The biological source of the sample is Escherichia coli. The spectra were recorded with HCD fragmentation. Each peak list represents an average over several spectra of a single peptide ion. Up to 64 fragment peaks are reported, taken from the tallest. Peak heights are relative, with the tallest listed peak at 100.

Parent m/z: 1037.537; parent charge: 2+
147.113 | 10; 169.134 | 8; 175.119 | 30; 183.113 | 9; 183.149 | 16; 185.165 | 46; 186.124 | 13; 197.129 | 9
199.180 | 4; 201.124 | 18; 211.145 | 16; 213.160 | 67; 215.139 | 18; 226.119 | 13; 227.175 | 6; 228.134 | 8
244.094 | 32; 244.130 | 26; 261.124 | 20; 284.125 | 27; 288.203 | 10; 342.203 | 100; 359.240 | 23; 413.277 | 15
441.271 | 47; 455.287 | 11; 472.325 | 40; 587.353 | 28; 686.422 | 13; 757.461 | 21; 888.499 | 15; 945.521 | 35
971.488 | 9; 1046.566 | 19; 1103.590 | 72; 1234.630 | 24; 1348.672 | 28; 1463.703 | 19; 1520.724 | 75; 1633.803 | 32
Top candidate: IVEVLGDNMGTGMAVDIALR (confidence 99%)
Molecular formula: C88H152N24O29S2
Intensity explained: 74%
Order not fixed by the main ion series: I1-V2
Annotated peaks:
147.113 | 10 n/a; 169.134 | 8 n/a; 175.119 | 30 y1; 183.113 | 9 n/a; 183.149 | 16 n/a; 185.165 | 46 a2; 186.124 | 13 n/a; 197.129 | 9 n/a
199.180 | 4 n/a; 201.124 | 18 n/a; 211.145 | 16 n/a; 213.160 | 67 b2; 215.139 | 18 n/a; 226.119 | 13 n/a; 227.175 | 6 n/a; 228.134 | 8 n/a
244.094 | 32 n/a; 244.130 | 26 n/a; 261.124 | 20 n/a; 284.125 | 27 n/a; 288.203 | 10 y2; 342.203 | 100 b3; 359.240 | 23 y3; 413.277 | 15 a4
441.271 | 47 b4; 455.287 | 11 n/a; 472.325 | 40 y4; 587.353 | 28 y5; 686.422 | 13 y6; 757.461 | 21 y7; 888.499 | 15 y8; 945.521 | 35 y9
971.488 | 9 b9; 1046.566 | 19 y10; 1103.590 | 72 y11; 1234.630 | 24 y12; 1348.672 | 28 y13; 1463.703 | 19 y14; 1520.724 | 75 y15; 1633.803 | 32 y16